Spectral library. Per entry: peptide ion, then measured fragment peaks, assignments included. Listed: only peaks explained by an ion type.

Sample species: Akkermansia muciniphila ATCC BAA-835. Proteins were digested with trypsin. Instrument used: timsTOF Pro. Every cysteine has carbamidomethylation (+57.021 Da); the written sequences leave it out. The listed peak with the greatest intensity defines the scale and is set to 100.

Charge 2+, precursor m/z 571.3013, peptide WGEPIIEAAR
244.110 14 b(2)
317.195 6 y(3)
373.152 19 b(3)
446.233 10 y(4)
559.315 26 y(5)
583.287 4 b(5)
672.397 10 y(6)
769.454 100 y(7)
955.524 18 y(9)
Match confidence: 99%

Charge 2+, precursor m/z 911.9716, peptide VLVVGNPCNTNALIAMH
213.159 9 b(2)
269.108 4 y(2)-H2O
287.117 4 y(2)
312.226 21 b(3)
358.151 11 y(3)
383.299 4 a(4)
411.295 8 b(4)
468.313 9 b(5)
471.239 4 y(4)
565.330 18 b(6)-NH3
582.358 37 b(6)
584.317 11 y(5)
655.365 4 y(6)
678.312 6 y(12)^2+
747.846 2 y(14)-NH3^2+
870.447 6 y(8)
1144.523 2 y(10)
1241.575 35 y(11)
1412.646 3 y(13)
1511.708 29 y(14)
1610.766 16 y(15)
1822.918 100 precursor
Match confidence: 99%